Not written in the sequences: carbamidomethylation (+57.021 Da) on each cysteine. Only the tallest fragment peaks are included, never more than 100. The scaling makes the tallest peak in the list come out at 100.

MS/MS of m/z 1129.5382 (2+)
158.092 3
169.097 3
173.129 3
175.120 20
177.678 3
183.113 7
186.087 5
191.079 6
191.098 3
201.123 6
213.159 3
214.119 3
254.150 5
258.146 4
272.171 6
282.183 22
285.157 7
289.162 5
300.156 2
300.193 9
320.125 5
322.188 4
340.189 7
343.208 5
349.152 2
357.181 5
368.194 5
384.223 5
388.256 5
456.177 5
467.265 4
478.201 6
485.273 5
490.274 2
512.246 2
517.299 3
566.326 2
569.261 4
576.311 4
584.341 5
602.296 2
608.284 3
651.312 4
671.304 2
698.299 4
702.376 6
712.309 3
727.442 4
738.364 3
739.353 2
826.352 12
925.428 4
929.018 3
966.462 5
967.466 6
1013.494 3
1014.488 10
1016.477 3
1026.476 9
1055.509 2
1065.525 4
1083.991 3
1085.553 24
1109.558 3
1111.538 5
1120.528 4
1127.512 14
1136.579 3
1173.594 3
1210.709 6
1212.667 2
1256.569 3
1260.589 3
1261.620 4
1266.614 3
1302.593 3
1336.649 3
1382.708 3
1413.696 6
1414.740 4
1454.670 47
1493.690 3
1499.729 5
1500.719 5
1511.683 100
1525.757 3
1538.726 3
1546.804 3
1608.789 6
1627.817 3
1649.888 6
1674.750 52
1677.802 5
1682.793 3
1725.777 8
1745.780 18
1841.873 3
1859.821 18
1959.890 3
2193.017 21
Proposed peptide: VTVVNAYGPTETTVNCTEFR (confident)
Mods: only the fixed ones; Elemental formula: C97H152N26O34S; Theoretical neutral mass: 2257.0685 Da; Precursor error: -2.9 ppm; Intensity explained: 55%; Bond coverage: 15 of 19; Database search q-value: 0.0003; Organism: Streptomyces rimosus; Measured neutral mass: 2257.062 Da; Residues whose order the peaks leave open: V1-T2, P9-T10, C16-E18
Matched peaks: 175.120 (y1), 322.188 (y2), 712.309 (y5), 826.352 (y6), 925.428 (y7), 1026.476 (y8), 1127.512 (y9), 1256.569 (y10), 1454.670 (y12), 1511.683 (y13), 1674.750 (y14), 1745.780 (y15), 1859.821 (y16), 201.123 (b2), 300.193 (b3), 584.341 (b6), 1546.804 (b15), 158.092 (y1-NH3), 1493.690 (y13-H2O), 183.113 (b2-H2O), 282.183 (b3-H2O), 566.326 (b6-H2O), 1414.740 (b14-H2O), 173.129 (a2), 1120.528 (precursor-H2O++), 186.087 (int NA), 214.119 (int VN), 285.157 (int VNA), 349.152 (int NAY), 384.223 (int VVNA)

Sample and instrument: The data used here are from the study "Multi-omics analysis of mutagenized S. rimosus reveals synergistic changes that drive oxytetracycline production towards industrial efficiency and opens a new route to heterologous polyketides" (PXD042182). The material is from Streptomyces rimosus subsp. rimosus. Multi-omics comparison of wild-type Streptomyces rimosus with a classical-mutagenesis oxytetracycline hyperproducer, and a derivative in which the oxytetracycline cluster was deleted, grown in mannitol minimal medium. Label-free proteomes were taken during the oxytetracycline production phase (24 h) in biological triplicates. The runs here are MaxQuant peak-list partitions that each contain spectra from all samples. Recorded for this sample: material: cells. The protease used was trypsin. The spectra were recorded on Q Exactive HF. Fragments with a clear isotope pattern were recalculated as singly charged ions.